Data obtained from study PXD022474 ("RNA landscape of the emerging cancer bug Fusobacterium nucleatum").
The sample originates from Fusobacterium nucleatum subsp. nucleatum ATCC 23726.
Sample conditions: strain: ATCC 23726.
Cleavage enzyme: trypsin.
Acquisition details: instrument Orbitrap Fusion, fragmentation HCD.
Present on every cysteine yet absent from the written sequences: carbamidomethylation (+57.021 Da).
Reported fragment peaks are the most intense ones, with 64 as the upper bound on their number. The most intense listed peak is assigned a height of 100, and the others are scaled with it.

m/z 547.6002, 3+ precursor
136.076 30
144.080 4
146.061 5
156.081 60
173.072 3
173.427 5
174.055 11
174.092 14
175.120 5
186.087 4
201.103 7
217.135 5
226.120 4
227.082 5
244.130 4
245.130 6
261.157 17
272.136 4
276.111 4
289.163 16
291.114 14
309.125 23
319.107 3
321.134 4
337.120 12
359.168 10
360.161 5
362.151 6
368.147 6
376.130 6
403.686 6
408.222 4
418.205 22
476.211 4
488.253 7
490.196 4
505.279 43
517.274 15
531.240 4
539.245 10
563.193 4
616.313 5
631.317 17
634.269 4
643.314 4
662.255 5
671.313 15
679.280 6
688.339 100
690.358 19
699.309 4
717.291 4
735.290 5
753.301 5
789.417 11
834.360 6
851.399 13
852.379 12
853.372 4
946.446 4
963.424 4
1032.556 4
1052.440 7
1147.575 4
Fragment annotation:
- y2, 261.157
- y3, 408.222
- y4, 505.279
- y6, 690.358
- y7, 789.417
- y10, 1032.556
- b7, 753.301
- b8, 852.379
- y2-NH3, 244.130
- y4-NH3, 488.253
- y5-NH3, 616.313
- b7-H2O, 735.290
- b7-H2O^2+, 368.147
- b8-H2O, 834.360
Match: (+43.01)-WAGHNSGVVGQPFNK [0.90]
PTMs: carbamylation on the N-terminus
Calculated monoisotopic mass: 1639.7855 Da
Precursor mass error: -4.1 ppm
Cleavages seen: 7 of 14
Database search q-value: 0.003
Source protein: Major outer membrane protein (HMPREF0397_1003, D5RCR8)
Location: 200-214
Measured neutral mass: 1639.779 Da